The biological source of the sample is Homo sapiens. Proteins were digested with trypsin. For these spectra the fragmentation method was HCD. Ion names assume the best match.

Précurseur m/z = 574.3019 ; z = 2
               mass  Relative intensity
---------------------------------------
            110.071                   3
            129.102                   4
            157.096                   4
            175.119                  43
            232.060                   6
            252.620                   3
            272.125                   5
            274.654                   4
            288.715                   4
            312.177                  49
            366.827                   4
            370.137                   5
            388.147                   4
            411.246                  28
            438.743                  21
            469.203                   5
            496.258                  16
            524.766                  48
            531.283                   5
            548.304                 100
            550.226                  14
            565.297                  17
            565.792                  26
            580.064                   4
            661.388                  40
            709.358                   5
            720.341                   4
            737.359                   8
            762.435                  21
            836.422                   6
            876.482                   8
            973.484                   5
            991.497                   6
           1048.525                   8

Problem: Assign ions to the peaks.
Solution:
m/z 175.119: y1 +R
m/z 312.177: y2 +H
m/z 411.246: y3 +V
m/z 548.304: y4 +H
m/z 661.388: y5 +I
m/z 762.435: y6 +T
m/z 876.482: y7 +N
m/z 438.743: y7 2+
m/z 991.497: y8 +N[Deamidated]
m/z 496.258: y8 2+
m/z 1048.525: y9 +G
m/z 524.766: y9 2+
m/z 157.096: b2 +VG
m/z 272.125: b3 +N[Deamidated]
m/z 737.359: b7
m/z 836.422: b8 +V
m/z 973.484: b9 +H
m/z 531.283: y4-NH3
m/z 469.203: b5-H2O
m/z 129.102: a2
m/z 709.358: a7
m/z 565.297: precursor-H2O 2+
m/z 565.792: precursor-NH3 2+
m/z 388.147: int GN[Deamidated]NT
m/z 110.071: imm. H

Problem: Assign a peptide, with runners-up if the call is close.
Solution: VGN[Deamidated]NTIHVHR [0.99]

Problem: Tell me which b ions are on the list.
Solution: b2, b3, b7, b8 and b9.